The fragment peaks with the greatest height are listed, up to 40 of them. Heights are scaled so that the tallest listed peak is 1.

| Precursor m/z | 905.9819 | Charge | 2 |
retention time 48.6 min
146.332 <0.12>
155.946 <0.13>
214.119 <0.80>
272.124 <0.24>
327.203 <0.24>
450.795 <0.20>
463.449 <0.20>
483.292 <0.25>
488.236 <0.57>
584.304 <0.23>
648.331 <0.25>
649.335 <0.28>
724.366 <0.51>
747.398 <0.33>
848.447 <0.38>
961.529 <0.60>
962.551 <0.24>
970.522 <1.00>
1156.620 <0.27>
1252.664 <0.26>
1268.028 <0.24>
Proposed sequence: (cam)-VGLGEAASVPGTVKPEDK
Probability: 40%
Lower-ranked matches: other, 60%
Labelled peaks: 214.119 -> b_2; 272.124 -> int. EAA; 327.203 -> b_3; 483.292 -> int. PGTVK; 488.236 -> y_4; 584.304 -> b_6; 724.366 -> b_8-H2O; 970.522 -> y_9; 1156.620 -> y_11

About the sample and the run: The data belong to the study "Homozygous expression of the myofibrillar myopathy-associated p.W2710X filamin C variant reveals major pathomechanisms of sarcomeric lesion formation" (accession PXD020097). Taxonomy: Mus musculus. Recorded for this sample: material: soleus muscle fiber sarcoplasm, laser-microdissected; extract: tryptic digest. Proteins were proteolysed with trypsin. Instrument: Q Exactive.